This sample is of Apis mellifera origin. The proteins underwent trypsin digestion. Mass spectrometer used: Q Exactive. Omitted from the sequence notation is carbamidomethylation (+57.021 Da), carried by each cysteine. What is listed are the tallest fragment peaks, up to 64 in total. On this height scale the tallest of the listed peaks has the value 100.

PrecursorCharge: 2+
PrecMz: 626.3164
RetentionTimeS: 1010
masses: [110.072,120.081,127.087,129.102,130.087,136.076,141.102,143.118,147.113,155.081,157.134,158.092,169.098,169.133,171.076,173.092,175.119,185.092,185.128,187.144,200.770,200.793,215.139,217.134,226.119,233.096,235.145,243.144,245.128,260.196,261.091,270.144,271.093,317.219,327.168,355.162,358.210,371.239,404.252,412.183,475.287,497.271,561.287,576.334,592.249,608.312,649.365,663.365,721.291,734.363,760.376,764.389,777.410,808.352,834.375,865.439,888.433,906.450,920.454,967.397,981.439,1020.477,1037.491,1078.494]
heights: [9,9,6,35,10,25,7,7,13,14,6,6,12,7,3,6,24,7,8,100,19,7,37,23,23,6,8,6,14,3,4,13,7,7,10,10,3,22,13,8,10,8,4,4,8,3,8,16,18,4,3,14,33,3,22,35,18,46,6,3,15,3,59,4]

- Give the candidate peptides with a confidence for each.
  TLMENSTASGIK, probability 0.99

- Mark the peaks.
  129.102  y1-H2O
130.087  y1-NH3
147.113  y1
187.144  a2
215.139  b2
233.096  ME-CO internal
260.196  y2
261.091  ME internal
317.219  y3
404.252  y4
475.287  y5
576.334  y6
663.365  y7
760.376  y8-NH3
777.410  y8
888.433  y9-H2O
906.450  y9
1020.477  y10-NH3
1037.491  y10
Further peaks fit a co-eluting peptide: ATPFIECNGNK [z=2] - b2 173.092, b3 270.144, y5 592.249, y6 721.291, y7 834.375, y8 981.439, y9 1078.494